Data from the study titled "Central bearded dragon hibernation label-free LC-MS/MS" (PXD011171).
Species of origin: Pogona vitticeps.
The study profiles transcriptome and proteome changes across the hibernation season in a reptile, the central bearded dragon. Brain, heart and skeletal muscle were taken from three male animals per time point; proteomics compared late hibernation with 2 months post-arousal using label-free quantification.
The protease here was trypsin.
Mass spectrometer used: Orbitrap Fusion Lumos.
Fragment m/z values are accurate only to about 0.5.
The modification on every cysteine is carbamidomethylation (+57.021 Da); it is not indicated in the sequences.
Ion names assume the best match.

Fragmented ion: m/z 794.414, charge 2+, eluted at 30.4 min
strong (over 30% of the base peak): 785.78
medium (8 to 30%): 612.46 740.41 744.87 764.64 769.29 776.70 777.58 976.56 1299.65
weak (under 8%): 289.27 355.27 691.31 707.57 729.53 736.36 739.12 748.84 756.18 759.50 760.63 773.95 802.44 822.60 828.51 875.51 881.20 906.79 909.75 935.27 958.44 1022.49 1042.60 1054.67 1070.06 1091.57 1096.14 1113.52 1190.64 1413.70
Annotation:
| m/z | ion |
|---|---|
| 785.78 | precursor-H2O++ |
| 976.56 | y9 |
| 612.46 | b5 |
| 777.58 | y7 |
| 1299.65 | b12 |
| 740.41 | b6 |
| 289.27 | y2 |
| 1413.70 | b13 |
| 759.50 | y7-H2O |
| 958.44 | y9-H2O |
| 1091.57 | y10 |
| 1190.64 | y11 |
Putative IDs:
- QIRVDQAGKSSENR: 0.99
Modifications: none | Molecular formula: C63H110N24O24 | Matched intensity: 54% | Bonds covered: 7 of 13 | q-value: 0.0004 | Source protein: Cold-inducible RNA-binding protein (CIRBP, A0A6J0TMW4) | Protein positions: 76-89 | Measured neutral mass: 1586.813 Da